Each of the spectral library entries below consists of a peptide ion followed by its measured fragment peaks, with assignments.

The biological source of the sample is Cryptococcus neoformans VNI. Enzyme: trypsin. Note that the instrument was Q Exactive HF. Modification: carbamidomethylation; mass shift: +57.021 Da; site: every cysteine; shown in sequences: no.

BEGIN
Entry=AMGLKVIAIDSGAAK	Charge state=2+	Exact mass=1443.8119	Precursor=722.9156
|| Peak m/z || norm. int. || assignment ||
|| 86.097 || 100.0 || imm. L/I ||
|| 604.308 || 88.5 ||  ||
|| 129.102 || 72.0 || y1-H2O+ ||
|| 491.225 || 54.5 ||  ||
|| 147.113 || 53.9 || y1+ ||
|| 72.081 || 53.4 || imm. V ||
|| 613.366 || 41.1 || y13-NH3++ ||
|| 433.240 || 38.8 || y5+ ||
|| 185.165 || 35.5 ||  ||
|| 373.189 || 35.5 || b4+ ||
|| 600.352 || 35.4 || b6+ ||
|| 120.081 || 34.7 ||  ||
|| 345.195 || 31.5 || a4+ ||
|| 216.098 || 30.7 || internal SGA ||
|| 213.160 || 29.3 ||  ||
|| 260.106 || 29.1 || b3+ ||
|| 70.066 || 28.9 ||  ||
|| 276.101 || 28.2 ||  ||
|| 133.043 || 28.0 ||  ||
|| 145.097 || 27.6 ||  ||
|| 488.256 || 26.6 ||  ||
|| 333.192 || 24.9 ||  ||
|| 548.266 || 24.4 || y6+ ||
|| 232.140 || 23.5 ||  ||
|| 173.092 || 22.7 ||  ||
|| 218.150 || 22.4 || y2+ ||
|| 185.128 || 20.5 ||  ||
|| 576.313 || 19.8 ||  ||
|| 136.076 || 19.3 ||  ||
|| 248.106 || 18.9 ||  ||
|| 84.081 || 17.4 || imm. K-NH3 ||
|| 684.404 || 17.2 ||  ||
|| 359.101 || 17.0 ||  ||
|| 74.061 || 15.3 ||  ||
|| 845.472 || 14.9 || y9+ ||
|| 370.208 || 14.8 ||  ||
|| 713.440 || 14.7 || b7+ ||
|| 240.134 || 14.0 ||  ||
|| 101.071 || 13.6 ||  ||
|| 732.388 || 13.5 || y8+ ||
|| 314.207 || 13.0 ||  ||
|| 130.086 || 12.7 || y1-NH3+ ||
|| 157.133 || 12.0 ||  ||
|| 464.214 || 11.8 ||  ||
|| 712.836 || 11.8 ||  ||
|| 159.092 || 11.7 ||  ||
|| 169.133 || 11.6 ||  ||
|| 175.119 || 11.6 ||  ||
|| 110.072 || 11.5 ||  ||
|| 360.199 || 11.2 ||  ||
|| 503.225 || 10.9 ||  ||
|| 501.286 || 10.9 || b5+ ||
|| 619.306 || 10.7 ||  ||
|| 718.371 || 10.4 ||  ||
|| 446.205 || 10.2 ||  ||
|| 203.085 || 9.9 || b2+ ||
|| 363.163 || 9.9 ||  ||
|| 714.883 || 9.7 ||  ||
|| 258.145 || 9.7 ||  ||
|| 243.108 || 9.6 ||  ||
|| 147.059 || 9.5 ||  ||
|| 661.352 || 9.5 || y7+ ||
|| 116.071 || 9.4 ||  ||
|| 621.876 || 9.2 || y13++ ||
END
Probability correct: 0.99

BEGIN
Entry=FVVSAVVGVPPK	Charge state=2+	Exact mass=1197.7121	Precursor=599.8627
|| Peak m/z || norm. int. || assignment ||
|| 86.097 || 100.0 ||  ||
|| 72.081 || 55.0 || imm. V ||
|| 341.218 || 39.4 || y3+ ||
|| 219.149 || 38.3 || a2+ ||
|| 223.082 || 35.2 ||  ||
|| 247.144 || 32.8 || b2+ ||
|| 120.081 || 32.1 || imm. F ||
|| 199.180 || 26.4 ||  ||
|| 195.087 || 19.3 ||  ||
|| 129.102 || 16.4 || y1-H2O+ ||
|| 70.066 || 15.4 || imm. P ||
|| 171.113 || 14.9 ||  ||
|| 336.166 || 13.3 ||  ||
|| 147.113 || 13.1 || y1+ ||
|| 201.087 || 11.6 ||  ||
|| 143.118 || 11.0 ||  ||
|| 227.175 || 9.7 ||  ||
|| 102.055 || 8.7 ||  ||
|| 213.940 || 7.9 ||  ||
|| 185.165 || 7.5 ||  ||
|| 187.107 || 7.5 ||  ||
|| 451.192 || 7.1 ||  ||
|| 233.164 || 6.9 ||  ||
|| 136.076 || 6.4 ||  ||
|| 175.119 || 5.9 ||  ||
|| 213.952 || 5.6 ||  ||
|| 215.102 || 5.6 ||  ||
|| 84.081 || 5.5 || imm. K-NH3 ||
|| 84.045 || 5.5 ||  ||
|| 110.071 || 5.3 ||  ||
|| 239.113 || 5.1 ||  ||
|| 201.123 || 5.0 ||  ||
|| 213.922 || 4.9 ||  ||
|| 88.040 || 4.9 ||  ||
|| 130.086 || 4.7 || y1-NH3+ ||
|| 230.077 || 4.7 ||  ||
|| 862.459 || 4.6 ||  ||
|| 260.196 || 4.6 ||  ||
|| 346.212 || 4.6 || b3+ ||
|| 300.154 || 4.6 ||  ||
|| 213.963 || 4.4 ||  ||
|| 173.092 || 4.4 ||  ||
|| 244.165 || 4.4 || y2+ ||
|| 101.071 || 4.3 ||  ||
|| 74.061 || 3.9 ||  ||
|| 522.228 || 3.9 ||  ||
|| 229.117 || 3.8 ||  ||
|| 596.376 || 3.7 || y6+ ||
|| 87.056 || 3.7 ||  ||
|| 575.352 || 3.6 ||  ||
|| 676.397 || 3.4 ||  ||
|| 116.071 || 3.3 ||  ||
|| 215.138 || 3.2 ||  ||
|| 159.091 || 3.1 ||  ||
|| 308.171 || 3.1 ||  ||
|| 261.159 || 3.0 ||  ||
|| 853.512 || 2.9 || y9+ ||
|| 213.159 || 2.9 ||  ||
|| 55.055 || 2.9 ||  ||
|| 635.357 || 2.9 ||  ||
|| 187.144 || 2.7 ||  ||
|| 590.307 || 2.7 ||  ||
|| 747.434 || 2.7 ||  ||
|| 171.149 || 2.6 ||  ||
END
Probability correct: 0.99

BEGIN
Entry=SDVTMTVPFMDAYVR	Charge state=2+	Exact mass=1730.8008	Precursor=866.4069
|| Peak m/z || norm. int. || assignment ||
|| 72.081 || 100.0 || imm. V ||
|| 86.097 || 93.5 ||  ||
|| 277.155 || 81.5 ||  ||
|| 403.183 || 71.9 || b4+ ||
|| 385.172 || 70.0 || b4-H2O+ ||
|| 617.260 || 62.3 || b6-H2O+ ||
|| 716.328 || 43.6 || b7-H2O+ ||
|| 302.134 || 42.4 || b3+ ||
|| 599.248 || 40.5 ||  ||
|| 998.474 || 39.7 || y8+ ||
|| 392.200 || 39.0 ||  ||
|| 516.213 || 35.0 || b5-H2O+ ||
|| 70.066 || 34.5 || imm. P ||
|| 249.160 || 34.2 ||  ||
|| 698.318 || 30.7 ||  ||
|| 635.269 || 30.1 || b6+ ||
|| 567.277 || 29.8 ||  ||
|| 129.102 || 25.2 ||  ||
|| 175.119 || 24.8 || y1+ ||
|| 120.081 || 24.4 || imm. F ||
|| 279.116 || 22.1 || internal FM ||
|| 534.222 || 20.9 || b5+ ||
|| 136.076 || 20.1 || imm. Y ||
|| 458.225 || 19.2 ||  ||
|| 415.202 || 19.1 ||  ||
|| 316.132 || 18.7 || internal TMT-H2O ||
|| 233.096 || 18.1 || internal TM ||
|| 508.288 || 18.0 || y4+ ||
|| 314.154 || 17.3 ||  ||
|| 585.289 || 16.6 ||  ||
|| 147.113 || 15.0 ||  ||
|| 215.085 || 13.5 || internal TM-H2O ||
|| 514.267 || 12.9 ||  ||
|| 713.758 || 12.2 ||  ||
|| 441.198 || 11.9 ||  ||
|| 390.238 || 11.8 ||  ||
|| 104.053 || 11.7 || imm. M ||
|| 183.150 || 11.6 ||  ||
|| 159.092 || 11.6 ||  ||
|| 401.206 || 11.4 ||  ||
|| 477.289 || 11.0 ||  ||
|| 1092.950 || 11.0 ||  ||
|| 688.337 || 10.8 ||  ||
|| 102.055 || 10.5 ||  ||
|| 121.067 || 10.3 ||  ||
|| 334.143 || 9.9 || internal TMT ||
|| 437.175 || 9.7 ||  ||
|| 233.165 || 9.7 ||  ||
|| 518.187 || 9.5 ||  ||
|| 110.420 || 9.0 ||  ||
|| 433.214 || 8.9 || internal VTMT ||
|| 541.997 || 8.8 ||  ||
|| 100.388 || 8.7 ||  ||
|| 74.061 || 8.7 || imm. T ||
|| 298.860 || 8.6 ||  ||
|| 213.044 || 8.6 ||  ||
|| 101.593 || 8.6 ||  ||
|| 1009.048 || 8.6 ||  ||
|| 261.158 || 8.3 ||  ||
|| 62.727 || 8.3 ||  ||
|| 101.377 || 8.2 ||  ||
|| 187.108 || 8.1 ||  ||
|| 71.012 || 8.0 ||  ||
|| 109.943 || 7.9 ||  ||
END
Probability correct: 0.98